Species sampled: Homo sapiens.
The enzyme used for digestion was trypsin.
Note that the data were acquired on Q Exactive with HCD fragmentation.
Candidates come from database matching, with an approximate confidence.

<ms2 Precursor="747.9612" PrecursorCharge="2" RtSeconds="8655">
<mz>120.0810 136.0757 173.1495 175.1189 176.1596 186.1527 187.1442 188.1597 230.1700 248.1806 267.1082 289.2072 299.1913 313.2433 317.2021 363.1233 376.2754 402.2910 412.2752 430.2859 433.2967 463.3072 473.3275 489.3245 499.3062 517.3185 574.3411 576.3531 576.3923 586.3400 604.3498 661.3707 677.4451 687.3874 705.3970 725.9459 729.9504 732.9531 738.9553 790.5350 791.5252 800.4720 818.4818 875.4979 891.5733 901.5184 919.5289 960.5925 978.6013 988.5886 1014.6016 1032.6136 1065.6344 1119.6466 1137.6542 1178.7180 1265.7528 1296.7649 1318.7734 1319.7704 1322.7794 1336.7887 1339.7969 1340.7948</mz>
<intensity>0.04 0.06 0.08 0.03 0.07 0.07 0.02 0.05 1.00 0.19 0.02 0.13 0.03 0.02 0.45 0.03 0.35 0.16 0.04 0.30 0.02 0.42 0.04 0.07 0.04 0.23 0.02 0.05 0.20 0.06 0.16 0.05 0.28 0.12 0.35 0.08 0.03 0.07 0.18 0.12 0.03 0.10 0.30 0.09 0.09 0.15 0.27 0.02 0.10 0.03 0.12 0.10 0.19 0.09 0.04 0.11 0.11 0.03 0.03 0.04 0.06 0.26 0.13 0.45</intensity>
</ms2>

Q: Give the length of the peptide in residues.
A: It has 10 residues.

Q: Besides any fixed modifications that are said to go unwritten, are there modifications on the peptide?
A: Yes, it bears a TMT 6/10/11-plex tag on the N-terminus and a TMT 6/10/11-plex tag on K10.

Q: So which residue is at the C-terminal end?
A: K = lysine.

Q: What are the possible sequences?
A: (tmt)-SLSSTLTLSK(tmt)
Certainty: high
Other contenders: -

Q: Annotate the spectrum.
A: 230.1700 -> intact tag | 289.2072 -> a1 | 317.2021 -> b1 | 376.2754 -> y1 | 402.2910 -> a2 | 412.2752 -> b2-H2O | 430.2859 -> b2 | 463.3072 -> y2 | 489.3245 -> a3 | 499.3062 -> b3-H2O | 517.3185 -> b3 | 576.3531 -> a4 | 576.3923 -> y3 | 586.3400 -> b4-H2O | 604.3498 -> b4 | 677.4451 -> y4 | 687.3874 -> b5-H2O | 705.3970 -> b5 | 738.9553 -> precursor-H2O 2+ | 800.4720 -> b6-H2O | 818.4818 -> b6 | 891.5733 -> y6 | 901.5184 -> b7-H2O | 919.5289 -> b7 | 960.5925 -> y7-H2O | 978.6013 -> y7 | 1014.6016 -> b8-H2O | 1032.6136 -> b8 | 1065.6344 -> y8 | 1119.6466 -> b9 | 1178.7180 -> y9